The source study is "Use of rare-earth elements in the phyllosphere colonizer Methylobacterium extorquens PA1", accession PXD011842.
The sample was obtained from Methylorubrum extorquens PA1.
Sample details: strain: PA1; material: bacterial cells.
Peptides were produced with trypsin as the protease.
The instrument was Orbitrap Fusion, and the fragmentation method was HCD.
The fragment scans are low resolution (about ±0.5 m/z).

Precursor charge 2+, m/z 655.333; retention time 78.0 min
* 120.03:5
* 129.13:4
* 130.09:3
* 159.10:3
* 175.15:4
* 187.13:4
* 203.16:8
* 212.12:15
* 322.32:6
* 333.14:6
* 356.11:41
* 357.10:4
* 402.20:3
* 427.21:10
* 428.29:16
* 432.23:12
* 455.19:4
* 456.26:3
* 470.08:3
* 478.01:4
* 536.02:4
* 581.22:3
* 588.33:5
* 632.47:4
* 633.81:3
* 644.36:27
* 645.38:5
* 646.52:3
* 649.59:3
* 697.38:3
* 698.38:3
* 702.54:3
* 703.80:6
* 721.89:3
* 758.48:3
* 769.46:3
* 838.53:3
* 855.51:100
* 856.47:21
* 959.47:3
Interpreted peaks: 175.15 (y(1) +R); 333.14 (y(3) +TG); 432.23 (y(4) +V); 644.36 (y(6) +PD); 758.48 (y(7) +N); 855.51 (y(8) +P); 428.29 (y(8)++); 356.11 (b(3) +[-17.0265]-QIM); 455.19 (b(4) +V); 959.47 (b(9)-H2O); 427.21 (a(4)); 357.10 (b(3) isotope); 645.38 (y(6) isotope); 856.47 (y(8) isotope)
First choice: [-17.0265]-QIMVPNPDVTGR (secure)
Modifications: cyclisation to pyroglutamate on the N-terminus
Formula: C56H92N16O18S
Cleavages seen: 7 of 11
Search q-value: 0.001
Protein: ATP-dependent zinc metalloprotease FtsH (ftsH, A0A1S1P8X0)
Position in protein: 320-331
Organism: Methylorubrum extorquens